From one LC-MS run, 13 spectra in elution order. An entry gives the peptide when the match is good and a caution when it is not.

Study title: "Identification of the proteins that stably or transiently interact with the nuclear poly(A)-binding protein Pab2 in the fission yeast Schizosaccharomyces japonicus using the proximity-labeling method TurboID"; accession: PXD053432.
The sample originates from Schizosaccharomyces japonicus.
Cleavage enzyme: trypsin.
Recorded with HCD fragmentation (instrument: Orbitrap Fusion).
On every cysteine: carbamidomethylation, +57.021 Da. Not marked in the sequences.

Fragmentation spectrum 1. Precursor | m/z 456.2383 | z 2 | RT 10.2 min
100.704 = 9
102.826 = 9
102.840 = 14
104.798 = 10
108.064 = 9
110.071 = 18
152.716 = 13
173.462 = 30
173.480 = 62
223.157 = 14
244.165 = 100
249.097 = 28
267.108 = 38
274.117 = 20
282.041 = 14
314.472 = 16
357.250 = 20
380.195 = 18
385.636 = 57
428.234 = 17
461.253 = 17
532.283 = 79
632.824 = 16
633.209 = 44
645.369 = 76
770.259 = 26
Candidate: EHLAATGGR
Reliability: 90%
Molecular formula: C37H62N14O13
Species: Schizosaccharomyces japonicus
What each peak is: {"110.071": "imm H", "249.097": "b2-H2O", "267.108": "b2", "380.195": "b3", "461.253": "y5", "532.283": "y6", "645.369": "y7"}

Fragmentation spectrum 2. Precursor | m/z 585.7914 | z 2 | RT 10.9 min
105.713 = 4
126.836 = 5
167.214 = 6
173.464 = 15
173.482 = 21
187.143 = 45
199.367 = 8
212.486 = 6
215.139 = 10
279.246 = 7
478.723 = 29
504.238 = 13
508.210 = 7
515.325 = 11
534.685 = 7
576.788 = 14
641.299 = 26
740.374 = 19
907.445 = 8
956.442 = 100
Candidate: TISEVHNEGGK
Reliability: 90%
Molecular formula: C48H79N15O19
Species: Schizosaccharomyces japonicus
What each peak is: {"187.143": "a2", "215.139": "b2", "478.723": "y9(2+)", "504.238": "y5", "576.788": "parent-H2O(2+)", "641.299": "y6", "740.374": "y7", "956.442": "y9"}

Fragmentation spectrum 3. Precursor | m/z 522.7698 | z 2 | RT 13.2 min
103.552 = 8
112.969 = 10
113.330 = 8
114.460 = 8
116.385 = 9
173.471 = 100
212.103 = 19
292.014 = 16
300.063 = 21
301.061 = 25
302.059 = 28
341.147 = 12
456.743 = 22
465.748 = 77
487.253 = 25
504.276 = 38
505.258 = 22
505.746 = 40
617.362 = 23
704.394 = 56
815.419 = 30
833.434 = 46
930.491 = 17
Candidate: NPESLQTQK
Reliability: 99%
Molecular formula: C43H73N13O17
Species: Schizosaccharomyces japonicus
What each peak is: {"212.103": "b2", "341.147": "b3", "456.743": "y8-H2O(2+)", "465.748": "y8(2+)", "487.253": "y4-NH3", "504.276": "y4", "617.362": "y5", "704.394": "y6", "815.419": "y7-H2O", "833.434": "y7", "930.491": "y8"}

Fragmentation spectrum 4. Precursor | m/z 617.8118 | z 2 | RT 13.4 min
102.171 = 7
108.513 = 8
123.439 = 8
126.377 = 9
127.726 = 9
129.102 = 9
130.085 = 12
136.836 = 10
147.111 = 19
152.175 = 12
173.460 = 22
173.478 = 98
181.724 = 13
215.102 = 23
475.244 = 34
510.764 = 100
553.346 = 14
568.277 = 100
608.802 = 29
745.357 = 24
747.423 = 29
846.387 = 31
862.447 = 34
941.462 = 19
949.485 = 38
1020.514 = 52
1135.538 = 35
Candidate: VDASDKETIEK
Reliability: 99%
Molecular formula: C51H87N13O22
What each peak is: {"129.102": "y1-H2O", "130.085": "y1-NH3", "147.111": "y1", "215.102": "b2", "475.244": "y8(2+)", "510.764": "y9(2+)", "568.277": "y10(2+)", "608.802": "parent-H2O(2+)", "747.423": "y6", "846.387": "b8", "862.447": "y7", "941.462": "b9-H2O", "949.485": "y8", "1020.514": "y9", "1135.538": "y10"}

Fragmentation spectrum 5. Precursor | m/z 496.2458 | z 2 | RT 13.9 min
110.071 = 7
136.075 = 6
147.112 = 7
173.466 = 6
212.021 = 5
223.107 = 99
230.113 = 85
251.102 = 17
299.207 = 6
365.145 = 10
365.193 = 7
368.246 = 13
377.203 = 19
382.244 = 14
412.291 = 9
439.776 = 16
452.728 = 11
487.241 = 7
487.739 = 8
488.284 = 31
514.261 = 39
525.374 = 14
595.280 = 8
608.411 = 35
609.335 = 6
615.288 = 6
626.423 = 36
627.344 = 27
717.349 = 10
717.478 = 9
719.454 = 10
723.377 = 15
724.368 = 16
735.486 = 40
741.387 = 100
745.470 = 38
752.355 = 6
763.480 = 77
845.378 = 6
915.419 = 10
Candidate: SYNIHTEK
Reliability: 99%
Molecular formula: C43H66N12O15
Species: Schizosaccharomyces japonicus
What each peak is: {"110.071": "imm H", "136.075": "imm Y", "147.112": "y1", "223.107": "a2", "251.102": "b2", "365.145": "b3", "365.193": "internal NIH", "377.203": "y3", "452.728": "y7(2+)", "487.241": "parent-H2O(2+)", "487.739": "parent-H2O(2+) iso1", "514.261": "y4", "609.335": "y5-H2O", "615.288": "b5", "627.344": "y5", "723.377": "y6-H2O", "724.368": "y6-NH3", "741.387": "y6", "845.378": "b7"}

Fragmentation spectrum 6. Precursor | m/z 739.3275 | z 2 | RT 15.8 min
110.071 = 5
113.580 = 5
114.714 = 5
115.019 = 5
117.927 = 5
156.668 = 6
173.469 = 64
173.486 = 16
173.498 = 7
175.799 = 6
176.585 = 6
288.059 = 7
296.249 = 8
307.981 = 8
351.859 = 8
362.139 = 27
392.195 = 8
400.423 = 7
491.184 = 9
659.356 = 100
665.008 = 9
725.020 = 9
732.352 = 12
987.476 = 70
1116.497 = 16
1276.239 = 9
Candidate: M(ox)DVEPASPASSENK
Reliability: 60%
What each peak is: {"362.139": "b3", "491.184": "b4", "732.352": "y7", "987.476": "y10"}

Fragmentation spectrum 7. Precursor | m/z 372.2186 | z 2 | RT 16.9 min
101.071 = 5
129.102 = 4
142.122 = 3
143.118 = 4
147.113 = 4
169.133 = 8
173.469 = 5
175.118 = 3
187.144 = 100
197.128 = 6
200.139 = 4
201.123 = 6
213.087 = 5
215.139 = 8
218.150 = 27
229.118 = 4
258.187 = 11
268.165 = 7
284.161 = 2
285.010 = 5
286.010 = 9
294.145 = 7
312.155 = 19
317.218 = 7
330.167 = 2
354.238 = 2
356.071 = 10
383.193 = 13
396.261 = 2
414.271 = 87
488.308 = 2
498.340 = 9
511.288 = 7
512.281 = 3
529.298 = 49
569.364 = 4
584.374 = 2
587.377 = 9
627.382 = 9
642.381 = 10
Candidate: TIDPVAK
Reliability: 99%
Molecular formula: C33H58N8O11
What each peak is: {"129.102": "y1-H2O", "147.113": "y1", "187.144": "a2", "197.128": "b2-H2O", "200.139": "y2-H2O", "201.123": "y2-NH3", "213.087": "internal DP", "215.139": "b2", "218.150": "y2", "229.118": "internal ID", "268.165": "internal PVA", "312.155": "b3-H2O", "317.218": "y3", "330.167": "b3", "383.193": "internal DPVA", "396.261": "y4-H2O", "414.271": "y4", "511.288": "y5-H2O", "529.298": "y5", "642.381": "y6"}

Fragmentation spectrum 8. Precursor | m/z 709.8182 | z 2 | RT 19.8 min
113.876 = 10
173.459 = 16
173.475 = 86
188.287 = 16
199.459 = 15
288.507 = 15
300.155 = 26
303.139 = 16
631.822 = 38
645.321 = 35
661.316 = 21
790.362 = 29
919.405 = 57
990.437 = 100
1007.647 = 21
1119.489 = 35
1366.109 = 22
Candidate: ADLEAEEEEQQK
Reliability: 90%
Molecular formula: C57H91N15O27
Species: Schizosaccharomyces japonicus
What each peak is: {"300.155": "b3", "661.316": "y5", "790.362": "y6", "919.405": "y7", "990.437": "y8", "1119.489": "y9"}

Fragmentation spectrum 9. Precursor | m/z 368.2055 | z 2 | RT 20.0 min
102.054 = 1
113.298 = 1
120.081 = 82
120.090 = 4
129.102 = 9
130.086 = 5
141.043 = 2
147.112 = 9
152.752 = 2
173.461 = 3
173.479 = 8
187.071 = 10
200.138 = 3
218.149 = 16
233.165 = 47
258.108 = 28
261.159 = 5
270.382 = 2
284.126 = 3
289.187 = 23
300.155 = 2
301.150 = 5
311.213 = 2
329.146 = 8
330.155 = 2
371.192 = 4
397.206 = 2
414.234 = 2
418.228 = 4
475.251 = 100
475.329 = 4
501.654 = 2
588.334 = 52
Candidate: FLGEAAK
Reliability: 99%
Molecular formula: C34H54N8O10
Species: Schizosaccharomyces japonicus
What each peak is: {"102.054": "imm E", "120.081": "imm F", "129.102": "y1-H2O", "130.086": "y1-NH3", "147.112": "y1", "187.071": "internal GE", "200.138": "y2-H2O", "218.149": "y2", "233.165": "a2", "258.108": "internal GEA", "261.159": "b2", "289.187": "y3", "300.155": "internal LGE", "329.146": "internal GEAA", "371.192": "internal LGEA", "418.228": "y4", "475.251": "y5", "588.334": "y6"}

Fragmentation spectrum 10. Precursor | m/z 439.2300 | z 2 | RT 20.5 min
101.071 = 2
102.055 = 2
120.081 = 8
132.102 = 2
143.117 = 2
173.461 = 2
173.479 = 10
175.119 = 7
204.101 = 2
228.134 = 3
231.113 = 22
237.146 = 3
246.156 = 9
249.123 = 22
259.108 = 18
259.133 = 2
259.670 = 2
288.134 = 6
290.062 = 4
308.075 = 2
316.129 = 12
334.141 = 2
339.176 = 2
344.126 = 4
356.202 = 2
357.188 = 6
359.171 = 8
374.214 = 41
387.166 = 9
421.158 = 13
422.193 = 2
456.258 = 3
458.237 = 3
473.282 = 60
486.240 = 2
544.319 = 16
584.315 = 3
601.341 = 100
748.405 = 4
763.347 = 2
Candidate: EFGAVQAR
Reliability: 99%
Molecular formula: C38H60N12O12
Species: Schizosaccharomyces japonicus
What each peak is: {"101.071": "imm Q", "102.055": "a1", "120.081": "imm F", "175.119": "y1", "228.134": "internal VQ", "237.146": "y4(2+)", "246.156": "y2", "249.123": "a2", "259.108": "b2-H2O", "316.129": "b3-H2O", "334.141": "b3", "356.202": "y3-H2O", "357.188": "y3-NH3", "374.214": "y3", "387.166": "b4-H2O", "456.258": "y4-NH3", "473.282": "y4", "544.319": "y5", "584.315": "y6-NH3", "601.341": "y6", "748.405": "y7"}

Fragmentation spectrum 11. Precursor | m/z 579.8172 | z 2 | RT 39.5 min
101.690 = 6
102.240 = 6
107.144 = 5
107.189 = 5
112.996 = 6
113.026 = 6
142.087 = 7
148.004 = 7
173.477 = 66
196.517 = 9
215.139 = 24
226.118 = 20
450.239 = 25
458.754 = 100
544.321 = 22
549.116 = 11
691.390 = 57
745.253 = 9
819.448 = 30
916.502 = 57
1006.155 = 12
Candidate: ELPQFQQLR
Reliability: 99%
Molecular formula: C52H83N15O15
Species: Schizosaccharomyces japonicus
What each peak is: {"215.139": "a2", "226.118": "internal PQ", "450.239": "b4-H2O", "458.754": "y7(2+)", "544.321": "y4", "691.390": "y5", "819.448": "y6", "916.502": "y7"}

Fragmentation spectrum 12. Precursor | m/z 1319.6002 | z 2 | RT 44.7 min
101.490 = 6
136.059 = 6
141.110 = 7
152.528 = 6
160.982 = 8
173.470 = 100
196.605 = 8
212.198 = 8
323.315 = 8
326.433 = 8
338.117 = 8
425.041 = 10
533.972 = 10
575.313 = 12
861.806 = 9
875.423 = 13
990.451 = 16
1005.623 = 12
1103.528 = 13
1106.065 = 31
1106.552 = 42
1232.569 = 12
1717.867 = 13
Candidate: IESQLAECM(ox)SQLELDDANTDALR
Reliability: 60%
What each peak is: {"575.313": "y5", "875.423": "y8", "990.451": "y9", "1103.528": "y10", "1232.569": "y11"}

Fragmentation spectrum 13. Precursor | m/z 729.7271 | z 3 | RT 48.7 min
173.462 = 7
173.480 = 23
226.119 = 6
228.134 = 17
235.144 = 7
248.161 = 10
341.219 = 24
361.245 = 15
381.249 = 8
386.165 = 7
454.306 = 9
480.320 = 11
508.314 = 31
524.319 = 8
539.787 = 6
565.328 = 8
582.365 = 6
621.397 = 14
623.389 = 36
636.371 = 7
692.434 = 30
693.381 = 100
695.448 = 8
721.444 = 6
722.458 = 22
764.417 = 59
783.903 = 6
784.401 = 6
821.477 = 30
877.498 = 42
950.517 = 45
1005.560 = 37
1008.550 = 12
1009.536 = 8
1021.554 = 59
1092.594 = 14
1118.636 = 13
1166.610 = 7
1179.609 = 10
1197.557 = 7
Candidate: NKPLAVVGGGDSAAEEALFLTK
Reliability: 99%
Molecular formula: C97H159N25O32
Species: Schizosaccharomyces japonicus
What each peak is: {"226.119": "b2-NH3", "248.161": "y2", "361.245": "y3", "381.249": "internal PLAV", "480.320": "internal PLAVV", "508.314": "y4", "524.319": "b5", "621.397": "y5", "623.389": "b6", "692.434": "y6", "722.458": "b7", "821.477": "y7", "950.517": "y8", "1008.550": "b11", "1021.554": "y9", "1092.594": "y10", "1166.610": "b13"}
Another precursor seems to contribute: LNLLQLAPGGHLGR, charge 2, m/z 729.93; its peaks: b2 228.134, b3 341.219, b4 454.306, b5 582.365, y7 693.381, b6 695.448, y8 764.417, y9 877.498, y10 1005.560, y11 1118.636